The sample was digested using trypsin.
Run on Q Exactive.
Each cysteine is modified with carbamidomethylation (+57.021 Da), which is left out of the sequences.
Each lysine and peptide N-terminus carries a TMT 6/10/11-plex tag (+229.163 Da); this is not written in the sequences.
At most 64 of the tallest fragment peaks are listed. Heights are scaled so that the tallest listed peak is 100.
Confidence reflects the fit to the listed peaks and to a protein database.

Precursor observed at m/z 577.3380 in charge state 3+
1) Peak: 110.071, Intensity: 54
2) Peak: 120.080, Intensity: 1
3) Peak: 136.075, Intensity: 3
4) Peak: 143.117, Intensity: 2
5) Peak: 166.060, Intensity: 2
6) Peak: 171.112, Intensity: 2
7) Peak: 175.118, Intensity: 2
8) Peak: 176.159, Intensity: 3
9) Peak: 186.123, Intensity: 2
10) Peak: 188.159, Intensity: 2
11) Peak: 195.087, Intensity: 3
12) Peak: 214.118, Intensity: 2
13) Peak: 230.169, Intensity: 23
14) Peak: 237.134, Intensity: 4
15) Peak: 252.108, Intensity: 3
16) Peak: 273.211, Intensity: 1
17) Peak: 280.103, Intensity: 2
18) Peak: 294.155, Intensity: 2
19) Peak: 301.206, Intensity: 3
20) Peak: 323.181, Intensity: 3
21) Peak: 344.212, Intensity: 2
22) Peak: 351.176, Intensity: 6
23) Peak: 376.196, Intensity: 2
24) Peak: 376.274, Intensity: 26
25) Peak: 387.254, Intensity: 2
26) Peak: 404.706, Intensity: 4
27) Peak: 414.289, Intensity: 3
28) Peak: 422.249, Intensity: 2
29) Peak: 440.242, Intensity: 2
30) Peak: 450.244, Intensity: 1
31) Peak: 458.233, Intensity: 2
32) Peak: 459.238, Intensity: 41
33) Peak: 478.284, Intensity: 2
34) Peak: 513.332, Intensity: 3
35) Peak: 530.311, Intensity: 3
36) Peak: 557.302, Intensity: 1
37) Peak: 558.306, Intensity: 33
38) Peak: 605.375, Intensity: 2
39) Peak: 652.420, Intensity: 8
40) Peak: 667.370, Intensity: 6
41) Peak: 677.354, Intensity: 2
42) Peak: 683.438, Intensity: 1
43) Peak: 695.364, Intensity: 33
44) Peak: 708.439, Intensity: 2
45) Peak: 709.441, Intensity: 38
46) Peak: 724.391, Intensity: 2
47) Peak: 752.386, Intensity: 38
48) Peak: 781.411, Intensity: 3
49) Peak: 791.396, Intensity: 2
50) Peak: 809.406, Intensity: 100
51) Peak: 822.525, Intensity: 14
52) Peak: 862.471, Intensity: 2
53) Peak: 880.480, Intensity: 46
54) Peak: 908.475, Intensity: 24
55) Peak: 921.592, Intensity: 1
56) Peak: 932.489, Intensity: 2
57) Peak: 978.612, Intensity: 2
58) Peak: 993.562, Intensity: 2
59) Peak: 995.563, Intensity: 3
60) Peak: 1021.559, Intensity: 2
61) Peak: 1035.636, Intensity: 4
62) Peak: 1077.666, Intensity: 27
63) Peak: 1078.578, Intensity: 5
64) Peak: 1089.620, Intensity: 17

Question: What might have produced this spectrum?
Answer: {"NDVHGGVIGLYK": 0.99}

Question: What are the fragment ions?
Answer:
376.27 → y1
652.42 → y3
709.44 → y4
822.53 → y5
921.59 → y6
978.61 → y7
1035.64 → y8
344.21 → b1
459.24 → b2
558.31 → b3
695.36 → b4
752.39 → b5
809.41 → b6
908.48 → b7
1021.56 → b8
1078.58 → b9
677.35 → b4-H2O
791.40 → b6-H2O
530.31 → a3
667.37 → a4
724.39 → a5
781.41 → a6
880.48 → a7
993.56 → a8
143.12 → internal IG-CO
171.11 → internal IG
195.09 → internal HG
214.12 → internal GGV
237.13 → internal VH
252.11 → internal HGG
294.16 → internal VHG
351.18 → internal VHGG
110.07 → imm. H
136.08 → imm. Y
230.17 → tag ion

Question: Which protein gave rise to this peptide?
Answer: dCMP deaminase (NEMVEDRAFT_v1g198805, A7RLD8), residues 79 to 90.

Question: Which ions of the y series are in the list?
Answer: y1, y3, y4, y5, y6, y7 and y8.

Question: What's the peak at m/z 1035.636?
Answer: m/z 1035.636 corresponds to y8, i.e. the last 8 residues (GGVIGLYK), charge 1+.

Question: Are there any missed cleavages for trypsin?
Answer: It has none.